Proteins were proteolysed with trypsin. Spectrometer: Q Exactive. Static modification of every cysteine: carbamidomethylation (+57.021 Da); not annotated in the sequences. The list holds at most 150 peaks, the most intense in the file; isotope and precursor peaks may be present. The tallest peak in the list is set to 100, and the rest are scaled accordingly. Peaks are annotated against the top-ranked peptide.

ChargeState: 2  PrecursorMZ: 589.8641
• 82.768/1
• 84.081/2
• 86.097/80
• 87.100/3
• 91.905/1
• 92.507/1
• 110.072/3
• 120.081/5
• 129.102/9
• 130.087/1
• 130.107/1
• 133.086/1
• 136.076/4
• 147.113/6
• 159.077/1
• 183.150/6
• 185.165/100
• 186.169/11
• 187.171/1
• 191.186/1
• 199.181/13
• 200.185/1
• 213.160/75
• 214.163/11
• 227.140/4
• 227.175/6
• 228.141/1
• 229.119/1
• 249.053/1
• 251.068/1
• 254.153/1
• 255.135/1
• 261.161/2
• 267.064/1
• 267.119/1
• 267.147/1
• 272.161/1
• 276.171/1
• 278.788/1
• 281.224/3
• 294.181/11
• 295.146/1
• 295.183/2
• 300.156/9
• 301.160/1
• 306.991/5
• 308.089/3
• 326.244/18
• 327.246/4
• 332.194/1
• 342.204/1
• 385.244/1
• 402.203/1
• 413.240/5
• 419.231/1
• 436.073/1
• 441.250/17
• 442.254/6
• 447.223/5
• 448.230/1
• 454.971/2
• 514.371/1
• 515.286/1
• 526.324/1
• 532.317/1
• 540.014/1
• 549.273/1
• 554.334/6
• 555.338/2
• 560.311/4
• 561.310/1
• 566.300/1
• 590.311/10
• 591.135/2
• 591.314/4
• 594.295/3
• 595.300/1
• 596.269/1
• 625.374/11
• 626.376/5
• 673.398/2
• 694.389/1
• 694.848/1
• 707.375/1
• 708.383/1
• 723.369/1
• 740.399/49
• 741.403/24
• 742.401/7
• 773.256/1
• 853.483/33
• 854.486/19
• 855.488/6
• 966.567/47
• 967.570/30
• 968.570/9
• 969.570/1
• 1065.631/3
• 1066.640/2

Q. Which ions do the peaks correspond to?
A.
mz,ion
147.113,y(1)
294.181,y(2)
441.250,y(3)
554.334,y(4)
625.374,y(5)
740.399,y(6)
853.483,y(7)
966.567,y(8)
1065.631,y(9)
213.160,b(2)
326.244,b(3)
129.102,y(1)-H2O
130.087,y(1)-NH3
276.171,y(2)-H2O
723.369,y(6)-NH3
185.165,a(2)
199.181,internal LL-CO
227.175,internal LL
229.119,internal LN[+0.9840]
261.161,internal IF
267.147,internal FF-CO
295.146,internal FF
300.156,internal LN[+0.9840]A
332.194,internal AIF
342.204,internal LLN[+0.9840]
413.240,internal LLN[+0.9840]A
447.223,internal N[+0.9840]AIF
84.081,imm K-NH3
86.097,imm L/I
120.081,imm F
87.100,imm L/I M+1
130.107,y(1)-H2O M+1
186.169,a(2) M+1
187.171,a(2) M+2
200.185,internal LL-CO M+1
214.163,b(2) M+1
295.183,y(2) M+1
301.160,internal LN[+0.9840]A M+1
327.246,b(3) M+1
442.254,y(3) M+1
448.230,internal N[+0.9840]AIF M+1
555.338,y(4) M+1
626.376,y(5) M+1
741.403,y(6) M+1
742.401,y(6) M+2
854.486,y(7) M+1
855.488,y(7) M+2
967.570,y(8) M+1
968.570,y(8) M+2
969.570,y(8) M+3
1066.640,y(9) M+1

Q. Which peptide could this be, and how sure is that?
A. LVLLN[+0.9840]AIFFK
Assignment confidence: very strong, 99%

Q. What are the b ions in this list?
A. b2 and b3.

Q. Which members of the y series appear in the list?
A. y1, y2, y3, y4, y5, y6, y7, y8 and y9.